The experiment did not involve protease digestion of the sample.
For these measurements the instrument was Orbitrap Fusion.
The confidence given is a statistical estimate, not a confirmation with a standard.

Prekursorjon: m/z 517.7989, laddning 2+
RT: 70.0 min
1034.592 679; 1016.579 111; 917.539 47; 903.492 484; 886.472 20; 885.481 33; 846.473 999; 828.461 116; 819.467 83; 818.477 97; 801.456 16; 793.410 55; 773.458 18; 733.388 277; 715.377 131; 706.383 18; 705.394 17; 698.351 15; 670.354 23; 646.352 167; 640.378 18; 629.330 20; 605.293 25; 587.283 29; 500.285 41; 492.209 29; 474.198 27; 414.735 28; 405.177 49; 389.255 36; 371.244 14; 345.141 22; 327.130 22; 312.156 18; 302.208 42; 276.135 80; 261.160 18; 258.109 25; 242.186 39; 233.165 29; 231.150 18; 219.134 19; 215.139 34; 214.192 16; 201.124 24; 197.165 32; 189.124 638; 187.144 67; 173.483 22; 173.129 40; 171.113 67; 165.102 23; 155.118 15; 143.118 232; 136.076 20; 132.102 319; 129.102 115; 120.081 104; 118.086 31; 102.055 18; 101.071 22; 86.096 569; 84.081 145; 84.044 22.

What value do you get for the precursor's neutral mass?
The value is 1033.583 Da, the product of (m/z − 1.00728) and 2.

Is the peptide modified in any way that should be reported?
No.

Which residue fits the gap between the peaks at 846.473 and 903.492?
Gap 57.019: glycine (G), residue mass 57.021.

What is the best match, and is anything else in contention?
KIFQESIGL
Reliability: very high, 99%

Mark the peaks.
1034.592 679 p; 1016.579 111 n/a; 917.539 47 n/a; 903.492 484 b8; 886.472 20 b8-NH3; 885.481 33 b8-H2O; 846.473 999 b7; 828.461 116 b7-H2O; 819.467 83 n/a; 818.477 97 a7; 801.456 16 n/a; 793.410 55 y7; 773.458 18 n/a; 733.388 277 b6; 715.377 131 b6-H2O; 706.383 18 n/a; 705.394 17 a6; 698.351 15 n/a; 670.354 23 n/a; 646.352 167 b5; 640.378 18 n/a; 629.330 20 b5-NH3; 605.293 25 n/a; 587.283 29 n/a; 500.285 41 b4-NH3; 492.209 29 internal-FQES; 474.198 27 n/a; 414.735 28 b7-H2O++; 405.177 49 internal-FQE; 389.255 36 b3; 371.244 14 b3-H2O; 345.141 22 internal-QES; 327.130 22 internal-QES-H2O; 312.156 18 n/a; 302.208 42 y3; 276.135 80 internal-FQ; 261.160 18 internal-IF; 258.109 25 internal-QE; 242.186 39 b2; 233.165 29 internal-IF-CO; 231.150 18 n/a; 219.134 19 n/a; 215.139 34 n/a; 214.192 16 a2; 201.124 24 internal-SI; 197.165 32 n/a; 189.124 638 y2; 187.144 67 n/a; 173.483 22 n/a; 173.129 40 internal-SI-CO; 171.113 67 y2-H2O; 165.102 23 n/a; 155.118 15 n/a; 143.118 232 n/a; 136.076 20 n/a; 132.102 319 y1; 129.102 115 n/a; 120.081 104 imm(F); 118.086 31 n/a; 102.055 18 imm(E); 101.071 22 imm(Q); 86.096 569 imm(L/I); 84.081 145 imm(K-NH3); 84.044 22 imm(E-H2O).

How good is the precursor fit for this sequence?
The theoretical value, m/z 517.7977, yields a relative error of +2.4 ppm.